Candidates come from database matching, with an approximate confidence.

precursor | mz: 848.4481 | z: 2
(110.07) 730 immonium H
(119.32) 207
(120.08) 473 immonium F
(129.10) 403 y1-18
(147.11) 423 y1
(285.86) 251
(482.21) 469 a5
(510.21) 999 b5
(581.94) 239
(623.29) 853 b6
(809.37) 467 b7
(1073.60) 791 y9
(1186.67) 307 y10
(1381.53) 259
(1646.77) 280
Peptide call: AN[-17.0265]GFHLWVVSDNLLK (35%); else anything else (65%)
Measured neutral mass: 1694.882 Da

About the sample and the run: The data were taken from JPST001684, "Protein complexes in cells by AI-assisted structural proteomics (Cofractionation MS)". The analysed material came from Bacillus subtilis subsp. subtilis str. 168. Sample details: strain: 168. Digestion protease: trypsin. Tandem mass spectra were obtained on Q Exactive.